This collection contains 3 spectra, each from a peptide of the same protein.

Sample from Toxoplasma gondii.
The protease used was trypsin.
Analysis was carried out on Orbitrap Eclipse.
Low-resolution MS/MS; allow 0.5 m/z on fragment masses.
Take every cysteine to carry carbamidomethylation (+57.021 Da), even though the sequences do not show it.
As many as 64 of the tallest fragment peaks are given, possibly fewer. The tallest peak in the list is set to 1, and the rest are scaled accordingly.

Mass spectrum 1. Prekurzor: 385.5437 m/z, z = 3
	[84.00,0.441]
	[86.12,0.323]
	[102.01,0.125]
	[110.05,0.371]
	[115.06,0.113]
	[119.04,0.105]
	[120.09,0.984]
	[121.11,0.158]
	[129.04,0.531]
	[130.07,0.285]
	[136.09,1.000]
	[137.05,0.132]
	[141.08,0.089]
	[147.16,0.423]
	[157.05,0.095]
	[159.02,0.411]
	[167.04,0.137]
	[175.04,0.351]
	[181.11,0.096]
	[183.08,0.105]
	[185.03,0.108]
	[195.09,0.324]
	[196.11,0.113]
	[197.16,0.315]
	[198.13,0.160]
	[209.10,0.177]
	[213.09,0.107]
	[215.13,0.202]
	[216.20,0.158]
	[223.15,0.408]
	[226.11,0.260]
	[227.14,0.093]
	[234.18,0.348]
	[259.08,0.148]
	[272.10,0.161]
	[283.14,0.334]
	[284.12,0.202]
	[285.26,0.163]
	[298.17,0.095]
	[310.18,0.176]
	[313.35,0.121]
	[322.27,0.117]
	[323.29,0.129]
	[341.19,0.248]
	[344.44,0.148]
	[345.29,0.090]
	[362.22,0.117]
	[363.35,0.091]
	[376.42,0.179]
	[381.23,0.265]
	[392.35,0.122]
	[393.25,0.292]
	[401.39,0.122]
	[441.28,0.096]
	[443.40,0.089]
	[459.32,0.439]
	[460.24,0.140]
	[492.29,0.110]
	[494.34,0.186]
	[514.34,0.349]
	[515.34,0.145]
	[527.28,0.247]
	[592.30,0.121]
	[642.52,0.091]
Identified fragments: 147.16 y(1) +K; 234.18 y(2) +S; 392.35 y(4) +SA; 592.30 y(6) +AE; 209.10 b(2) +HA; 322.27 b(3) +I; 393.25 b(4) +A; 492.29 b(5) +V; 129.04 y(1)-H2O; 181.11 a(2); 86.12 immonium L/I; 110.05 immonium H
Rank 1: HAIAVAAESASK, 99%

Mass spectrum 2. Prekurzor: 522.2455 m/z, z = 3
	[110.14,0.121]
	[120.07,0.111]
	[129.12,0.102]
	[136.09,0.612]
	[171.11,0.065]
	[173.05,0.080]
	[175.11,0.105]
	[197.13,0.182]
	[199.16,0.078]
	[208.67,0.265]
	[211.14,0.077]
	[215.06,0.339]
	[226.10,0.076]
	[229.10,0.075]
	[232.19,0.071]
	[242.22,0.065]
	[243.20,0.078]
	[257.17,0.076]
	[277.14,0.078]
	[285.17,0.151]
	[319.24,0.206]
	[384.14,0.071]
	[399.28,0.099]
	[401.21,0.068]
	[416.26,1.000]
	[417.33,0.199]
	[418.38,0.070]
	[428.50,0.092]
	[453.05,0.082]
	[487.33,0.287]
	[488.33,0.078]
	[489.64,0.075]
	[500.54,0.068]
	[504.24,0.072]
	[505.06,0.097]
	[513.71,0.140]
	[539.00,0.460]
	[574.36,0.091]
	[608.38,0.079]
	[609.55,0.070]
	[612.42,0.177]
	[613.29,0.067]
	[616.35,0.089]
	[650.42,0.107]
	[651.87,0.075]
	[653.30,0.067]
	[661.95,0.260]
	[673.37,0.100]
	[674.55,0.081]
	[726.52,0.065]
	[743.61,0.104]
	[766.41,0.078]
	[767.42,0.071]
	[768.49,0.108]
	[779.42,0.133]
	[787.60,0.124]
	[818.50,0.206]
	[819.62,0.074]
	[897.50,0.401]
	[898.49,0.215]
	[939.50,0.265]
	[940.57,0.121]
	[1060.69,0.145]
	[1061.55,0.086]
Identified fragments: 175.11 y(1) +R; 232.19 y(2) +G; 319.24 y(3) +S; 416.26 y(4) +P; 208.67 y(4)²⁺; 487.33 y(5) +A; 650.42 y(6) +Y; 779.42 y(7) +E; 939.50 y(8) +C; 539.00 y(9)²⁺ +H; 612.42 y(10)²⁺ +F; 661.95 y(11)²⁺ +V; 243.20 b(2) +EI; 399.28 y(4)-NH3; 608.38 b(5)-H2O; 897.50 b(7)-H2O; 215.06 a(2); 110.14 immonium H; 120.07 immonium F; 136.09 immonium Y; 417.33 y(4) 13C; 488.33 y(5) 13C; 898.49 b(7)-H2O 13C; 940.57 y(8) 13C
Rank 1: EIVFHCEYAPSGR, 99%

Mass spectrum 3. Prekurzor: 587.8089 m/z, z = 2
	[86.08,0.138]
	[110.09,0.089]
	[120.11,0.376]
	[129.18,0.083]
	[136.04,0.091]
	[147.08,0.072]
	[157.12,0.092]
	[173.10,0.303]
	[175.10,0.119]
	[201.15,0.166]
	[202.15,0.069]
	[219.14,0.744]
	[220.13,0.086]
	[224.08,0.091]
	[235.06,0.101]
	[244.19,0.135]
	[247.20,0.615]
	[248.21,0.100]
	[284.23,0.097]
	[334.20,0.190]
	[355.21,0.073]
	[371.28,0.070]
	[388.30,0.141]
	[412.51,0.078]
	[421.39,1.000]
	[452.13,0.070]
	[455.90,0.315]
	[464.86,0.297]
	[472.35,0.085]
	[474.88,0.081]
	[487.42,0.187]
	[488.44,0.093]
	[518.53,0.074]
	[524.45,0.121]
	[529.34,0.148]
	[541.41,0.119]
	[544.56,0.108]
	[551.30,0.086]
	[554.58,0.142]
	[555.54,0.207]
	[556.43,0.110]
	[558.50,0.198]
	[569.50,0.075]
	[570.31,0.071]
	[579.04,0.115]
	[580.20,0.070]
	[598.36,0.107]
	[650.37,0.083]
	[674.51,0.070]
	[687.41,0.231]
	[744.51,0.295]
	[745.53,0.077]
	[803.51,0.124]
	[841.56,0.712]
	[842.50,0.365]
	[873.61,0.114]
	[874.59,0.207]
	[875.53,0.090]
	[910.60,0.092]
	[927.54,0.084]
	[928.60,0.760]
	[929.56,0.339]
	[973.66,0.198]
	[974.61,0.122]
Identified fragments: 147.08 y(1) +K; 244.19 y(2) +P; 388.30 y(4) +GS; 487.42 y(5) +V; 558.50 y(6) +A; 687.41 y(7) +E; 744.51 y(8) +G; 841.56 y(9) +P; 421.39 y(9)²⁺; 928.60 y(10) +S; 464.86 y(10)²⁺; 247.20 b(2) +VF; 334.20 b(3) +S; 129.18 y(1)-H2O; 371.28 y(4)-NH3; 541.41 y(6)-NH3; 412.51 y(9)-H2O²⁺; 910.60 y(10)-H2O; 219.14 a(2); 579.04 parent-H2O²⁺; 120.11 immonium F; 745.53 y(8) 13C; 842.50 y(9) 13C; 929.56 y(10) 13C
Rank 1: VFSPGEAVGSPK, 99%

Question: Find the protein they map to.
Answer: Poly(ADP-ribose) polymerase and DNA-Ligase Zn-finger region domain-containing protein (TGME49_293510, A0A125YUF2).

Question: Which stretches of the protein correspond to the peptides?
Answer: EIVFHCEYAPSGR (39-51), VFSPGEAVGSPK (259-270), HAIAVAAESASK (294-305).

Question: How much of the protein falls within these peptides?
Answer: 37/392 residues (9%).